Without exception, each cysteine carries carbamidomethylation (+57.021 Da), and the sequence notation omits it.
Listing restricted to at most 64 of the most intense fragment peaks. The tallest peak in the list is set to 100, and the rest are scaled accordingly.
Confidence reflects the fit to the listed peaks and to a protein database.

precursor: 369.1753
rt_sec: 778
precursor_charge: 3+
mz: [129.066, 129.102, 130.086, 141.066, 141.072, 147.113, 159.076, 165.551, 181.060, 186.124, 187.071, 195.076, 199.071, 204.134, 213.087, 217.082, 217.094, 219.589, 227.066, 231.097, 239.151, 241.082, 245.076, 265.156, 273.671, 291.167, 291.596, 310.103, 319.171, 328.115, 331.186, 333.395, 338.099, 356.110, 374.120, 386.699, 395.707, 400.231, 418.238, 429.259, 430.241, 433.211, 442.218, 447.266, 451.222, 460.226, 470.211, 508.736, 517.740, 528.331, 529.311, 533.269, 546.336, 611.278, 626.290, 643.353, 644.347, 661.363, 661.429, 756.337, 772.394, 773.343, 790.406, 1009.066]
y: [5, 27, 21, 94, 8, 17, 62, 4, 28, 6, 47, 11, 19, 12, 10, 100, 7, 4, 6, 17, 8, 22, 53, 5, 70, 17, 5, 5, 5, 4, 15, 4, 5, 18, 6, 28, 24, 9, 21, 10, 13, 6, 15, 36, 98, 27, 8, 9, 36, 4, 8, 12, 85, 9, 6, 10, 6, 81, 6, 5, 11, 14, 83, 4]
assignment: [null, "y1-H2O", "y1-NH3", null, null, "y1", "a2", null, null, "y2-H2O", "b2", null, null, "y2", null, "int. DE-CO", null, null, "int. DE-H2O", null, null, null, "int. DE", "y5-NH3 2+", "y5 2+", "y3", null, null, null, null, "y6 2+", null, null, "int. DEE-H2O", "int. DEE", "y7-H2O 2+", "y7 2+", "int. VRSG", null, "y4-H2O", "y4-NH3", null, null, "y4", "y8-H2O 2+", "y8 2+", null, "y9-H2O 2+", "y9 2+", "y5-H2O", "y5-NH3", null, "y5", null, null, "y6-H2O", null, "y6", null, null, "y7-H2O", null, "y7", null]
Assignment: ADEEDVRSGK [secure, 99%]
Mods: none
Formula: C43H72N14O20
Calculated mass: 1104.5047 Da
Error: -0.6 ppm
Explained intensity: 74%
Protein: Nucleobindin-2 isoform X1 (LOC113493950, A0A7E5VHL9)
Protein positions: 68-77
Taxon: Trichoplusia ni
Residues whose order the peaks leave open: none

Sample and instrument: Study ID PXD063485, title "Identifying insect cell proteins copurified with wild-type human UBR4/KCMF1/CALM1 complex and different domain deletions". Species sampled: Trichoplusia ni. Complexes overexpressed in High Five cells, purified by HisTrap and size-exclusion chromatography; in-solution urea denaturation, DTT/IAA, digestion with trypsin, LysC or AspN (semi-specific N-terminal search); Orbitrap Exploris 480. The sample: strain: High Five cells; material: purified recombinant human UBR4/KCMF1/CALM1 complex with copurified insect proteins; extract: HisTrap affinity and size-exclusion purification. Protease: trypsin. These are HCD spectra acquired on Orbitrap Exploris 480.